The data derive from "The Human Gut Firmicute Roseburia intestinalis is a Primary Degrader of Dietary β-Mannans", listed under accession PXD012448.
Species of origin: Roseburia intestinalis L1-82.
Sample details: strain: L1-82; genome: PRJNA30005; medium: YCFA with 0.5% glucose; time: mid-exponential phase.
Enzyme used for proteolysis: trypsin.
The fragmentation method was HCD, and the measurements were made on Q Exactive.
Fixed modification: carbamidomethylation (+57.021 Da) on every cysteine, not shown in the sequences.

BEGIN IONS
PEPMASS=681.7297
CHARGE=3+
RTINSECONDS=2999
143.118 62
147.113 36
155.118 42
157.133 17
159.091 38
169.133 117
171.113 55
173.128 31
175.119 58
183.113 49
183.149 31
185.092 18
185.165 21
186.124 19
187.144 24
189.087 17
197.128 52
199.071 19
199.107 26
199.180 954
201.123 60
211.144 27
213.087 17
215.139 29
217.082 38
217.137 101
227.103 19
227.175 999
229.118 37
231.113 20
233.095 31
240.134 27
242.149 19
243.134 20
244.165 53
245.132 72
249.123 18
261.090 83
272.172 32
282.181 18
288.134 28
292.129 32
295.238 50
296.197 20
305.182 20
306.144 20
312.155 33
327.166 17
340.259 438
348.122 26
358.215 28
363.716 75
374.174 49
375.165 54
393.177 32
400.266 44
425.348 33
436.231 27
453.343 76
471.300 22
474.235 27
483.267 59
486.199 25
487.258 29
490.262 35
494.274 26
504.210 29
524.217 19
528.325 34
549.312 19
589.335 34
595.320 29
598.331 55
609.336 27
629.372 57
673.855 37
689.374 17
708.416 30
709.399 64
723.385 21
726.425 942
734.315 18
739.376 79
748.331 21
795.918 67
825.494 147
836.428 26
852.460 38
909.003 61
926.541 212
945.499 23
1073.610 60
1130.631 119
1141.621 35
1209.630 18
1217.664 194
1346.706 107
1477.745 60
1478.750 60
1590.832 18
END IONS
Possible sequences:
1. IILLLMESGFTVPTQRPK	confident, 99%
Chemical formula: C94H159N23O25S; Monoisotopic mass: 2042.1598 Da; Error: +3.6 ppm; Intensity explained: 83%; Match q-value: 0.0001; Protein match: Histidine--tRNA ligase (hisS, C7G6Y8); Location: 338-355; Organism: Roseburia intestinalis; Neutral mass: 2042.167 Da
Fragment assignments:
* 147.113 = y1
* 169.133 = int(VP-CO)
* 171.113 = int(PT-CO)
* 173.128 = int(TV-CO)
* 183.113 = int(TV-H2O)
* 189.087 = int(ES-CO)
* 197.128 = int(VP)
* 199.071 = int(ES-H2O)
* 199.107 = int(PT)
* 199.180 = a2
* 201.123 = int(TV)
* 217.082 = int(ES)
* 217.137 = int(LM-CO)
* 227.175 = b2
* 231.113 = int(FT-H2O)
* 233.095 = int(ME-CO)
* 244.165 = y2
* 245.132 = int(LM)
* 249.123 = int(FT)
* 261.090 = int(ME)
* 288.134 = int(GFT-H2O)
* 292.129 = int(SGF)
* 306.144 = int(GFT)
* 327.166 = int(PTQ)
* 340.259 = b3
* 348.122 = int(MES)
* 358.215 = int(LLM)
* 363.716 = y6^2
* 374.174 = int(LME)
* 393.177 = int(SGFT)
* 400.266 = y3
* 425.348 = a4
* 453.343 = b4
* 471.300 = int(LLLM)
* 483.267 = int(PTQR)
* 487.258 = int(LLME)
* 528.325 = y4
* 609.336 = y11^2
* 629.372 = y5
* 673.855 = y12^2
* 708.416 = y6-H2O
* 709.399 = y6-NH3
* 726.425 = y6
* 739.376 = y13^2
* 795.918 = y14^2
* 825.494 = y7
* 852.460 = y15^2
* 909.003 = y16^2
* 926.541 = y8
* 1073.610 = y9
* 1130.631 = y10
* 1217.664 = y11
* 1346.706 = y12
* 1477.745 = y13
* 1478.750 = y13 M+1
* 1590.832 = y14